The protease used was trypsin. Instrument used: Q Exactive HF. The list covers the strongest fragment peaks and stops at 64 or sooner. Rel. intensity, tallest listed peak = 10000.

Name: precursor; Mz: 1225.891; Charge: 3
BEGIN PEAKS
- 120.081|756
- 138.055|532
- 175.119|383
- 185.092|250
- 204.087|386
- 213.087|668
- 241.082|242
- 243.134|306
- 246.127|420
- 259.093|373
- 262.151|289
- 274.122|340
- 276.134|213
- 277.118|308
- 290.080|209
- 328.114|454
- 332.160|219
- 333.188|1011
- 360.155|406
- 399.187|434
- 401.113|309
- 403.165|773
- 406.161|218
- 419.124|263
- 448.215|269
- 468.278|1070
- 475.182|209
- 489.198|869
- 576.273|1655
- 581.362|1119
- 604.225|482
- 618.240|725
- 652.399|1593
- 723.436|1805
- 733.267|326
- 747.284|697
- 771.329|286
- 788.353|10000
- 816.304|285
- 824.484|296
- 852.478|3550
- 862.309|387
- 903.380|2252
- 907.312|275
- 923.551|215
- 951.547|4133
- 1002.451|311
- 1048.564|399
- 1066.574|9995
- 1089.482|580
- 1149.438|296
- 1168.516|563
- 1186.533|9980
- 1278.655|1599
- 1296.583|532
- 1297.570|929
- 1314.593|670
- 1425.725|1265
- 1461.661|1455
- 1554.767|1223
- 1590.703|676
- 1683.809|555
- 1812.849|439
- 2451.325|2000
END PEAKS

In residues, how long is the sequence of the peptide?
It has 29 residues.

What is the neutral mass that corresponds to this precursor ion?
3674.651 Da; that is (m/z − 1.00728) times 3.

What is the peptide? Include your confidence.
- [+304.2071]-YLAAEVDPDFEEEC[+57.0215]LEFQPSVDPDQDASR [99%]

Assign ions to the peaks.
120.081: immonium F
175.119: y1
185.092: internal-PS
213.087: internal-DP
241.082: internal-EE-H2O
243.134: internal-LE
246.127: internal-C[+57.0215]L-CO
259.093: internal-EE
262.151: y2
274.122: internal-C[+57.0215]L
276.134: internal-FQ
277.118: internal-FE
290.080: internal-EC[+57.0215]
328.114: internal-DPD
333.188: y3
360.155: internal-PDF
399.187: internal-PSVD
401.113: internal-EEC[+57.0215]-H2O
403.165: internal-EC[+57.0215]L
406.161: internal-FEE
419.124: internal-EEC[+57.0215]
448.215: y4
468.278: b1
475.182: internal-DPDF
489.198: internal-PDFE
576.273: y5
581.362: b2
618.240: internal-PDFEE
652.399: b3
723.436: b4
747.284: internal-PDFEEE
771.329: y7-NH3
788.353: y7
824.484: a5
852.478: b5
903.380: y8
923.551: a6
951.547: b6
1002.451: y9
1048.564: b7-H2O
1066.574: b7
1089.482: y10
1168.516: y11-H2O
1186.533: y11
1278.655: b9
1296.583: y12-H2O
1297.570: y12-NH3
1314.593: y12
1425.725: b10
1461.661: y13
1554.767: b11
1590.703: y14
1683.809: b12
1812.849: b13

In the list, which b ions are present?
b1, b2, b3, b4, b5, b6, b7, b9, b10, b11, b12 and b13.

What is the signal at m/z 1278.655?
The peak at m/z 1278.655 is b9: the first 9 residues (YLAAEVDPD), charge 1+.

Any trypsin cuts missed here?
None present.